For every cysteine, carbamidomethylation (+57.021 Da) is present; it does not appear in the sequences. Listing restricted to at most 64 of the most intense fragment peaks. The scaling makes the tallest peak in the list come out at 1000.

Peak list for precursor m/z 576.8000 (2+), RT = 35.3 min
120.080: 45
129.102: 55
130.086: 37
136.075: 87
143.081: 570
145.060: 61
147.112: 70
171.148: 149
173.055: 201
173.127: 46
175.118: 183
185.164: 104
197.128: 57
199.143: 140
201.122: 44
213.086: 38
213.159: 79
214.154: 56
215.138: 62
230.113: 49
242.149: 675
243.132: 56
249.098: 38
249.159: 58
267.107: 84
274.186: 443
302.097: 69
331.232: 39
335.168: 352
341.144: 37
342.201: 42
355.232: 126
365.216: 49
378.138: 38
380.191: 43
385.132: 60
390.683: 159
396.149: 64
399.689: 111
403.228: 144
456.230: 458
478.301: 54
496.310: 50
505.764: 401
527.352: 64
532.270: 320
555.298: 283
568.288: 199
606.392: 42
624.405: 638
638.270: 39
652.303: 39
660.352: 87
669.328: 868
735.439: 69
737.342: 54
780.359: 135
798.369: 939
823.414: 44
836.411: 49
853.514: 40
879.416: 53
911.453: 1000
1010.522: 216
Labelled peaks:
m/z 143.081: b1
m/z 175.118: y1
m/z 185.164: VL-CO internal
m/z 213.159: VL internal
m/z 214.154: a2
m/z 215.138: LE-CO internal
m/z 242.149: b2
m/z 243.132: LE internal
m/z 249.098: EH-H2O internal
m/z 267.107: EH internal
m/z 274.186: y2
m/z 335.168: y5++
m/z 342.201: VLE internal
m/z 355.232: b3
m/z 378.138: EHE-H2O internal
m/z 380.191: LEH internal
m/z 390.683: y6-H2O++
m/z 396.149: EHE internal
m/z 399.689: y6++
m/z 403.228: y3
m/z 456.230: y7++
m/z 505.764: y8++
m/z 532.270: y4
m/z 568.288: p-NH3++
m/z 652.303: y5-NH3
m/z 669.328: y5
m/z 780.359: y6-H2O
m/z 798.369: y6
m/z 879.416: b7
m/z 911.453: y7
m/z 1010.522: y8
Assignment: (+43.01)-VVLEHEEVR
Posterior probability: 0.99
Modifications: carbamylation on the N-terminus
Elemental formula: C49H81N15O17
Theoretical neutral mass: 1151.5935 Da
Precursor mass error: -7.0 ppm
Backbone bonds with an ion: 8 of 8
Protein match: Coatomer subunit gamma-1 (COPG1, Q9Y678)
Protein positions: 480-488
Observed mass: 1151.585 Da

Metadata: The sample derives from Homo sapiens. The sample: run type: fraction series; strain: HEK293; material: cells; dose: 1 mg peptide; fraction: 01. The protein sample was treated with trypsin for digestion. Ions fragmented via HCD.